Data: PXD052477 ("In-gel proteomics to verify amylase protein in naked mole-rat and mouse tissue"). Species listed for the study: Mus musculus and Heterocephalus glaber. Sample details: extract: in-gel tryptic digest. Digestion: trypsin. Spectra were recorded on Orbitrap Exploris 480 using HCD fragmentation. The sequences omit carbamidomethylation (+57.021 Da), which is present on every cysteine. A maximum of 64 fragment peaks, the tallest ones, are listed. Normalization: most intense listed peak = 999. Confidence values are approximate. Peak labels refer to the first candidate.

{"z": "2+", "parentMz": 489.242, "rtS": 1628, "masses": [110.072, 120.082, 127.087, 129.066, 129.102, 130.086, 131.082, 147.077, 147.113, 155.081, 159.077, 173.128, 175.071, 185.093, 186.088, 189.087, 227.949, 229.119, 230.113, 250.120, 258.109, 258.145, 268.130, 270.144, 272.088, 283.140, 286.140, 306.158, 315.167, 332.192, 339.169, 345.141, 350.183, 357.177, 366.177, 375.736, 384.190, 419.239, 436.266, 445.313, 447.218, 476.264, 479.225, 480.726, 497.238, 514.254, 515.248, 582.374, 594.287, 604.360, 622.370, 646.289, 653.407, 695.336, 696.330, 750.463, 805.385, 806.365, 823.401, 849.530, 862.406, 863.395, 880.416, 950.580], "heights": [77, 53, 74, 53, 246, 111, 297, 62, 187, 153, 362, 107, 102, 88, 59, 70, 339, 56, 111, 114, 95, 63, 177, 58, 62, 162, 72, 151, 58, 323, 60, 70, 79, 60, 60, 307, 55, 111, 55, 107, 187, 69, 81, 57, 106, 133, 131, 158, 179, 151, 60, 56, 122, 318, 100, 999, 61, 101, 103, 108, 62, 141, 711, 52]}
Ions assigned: 147.113 is y1 +K, 332.192 is y3 +GQ, 447.218 is y4 +D, 594.287 is y5 +F, 695.336 is y6 +T, 823.401 is y7 +Q, 880.416 is y8 +G, 155.081 is b2 +PG, 283.140 is b3 +Q, 384.190 is b4 +T, 646.289 is b6 +FD, 129.102 is y1-H2O, 130.086 is y1-NH3, 258.145 is y2-NH3, 315.167 is y3-NH3, 339.169 is y6-H2O++, 805.385 is y7-H2O, 806.365 is y7-NH3, 862.406 is y8-H2O, 863.395 is y8-NH3, 366.177 is b4-H2O, 127.087 is a2, 480.726 is prec-NH3++, 120.082 is immonium F
Top hit: PGQTFDGQK (probable, 90%)
Intensity explained: 39%
Backbone bonds with an ion: 7 of 8
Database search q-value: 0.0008
Source protein: long-chain-fatty-acid--CoA ligase (Slc27a5, G5B3G7)
Location: 603-611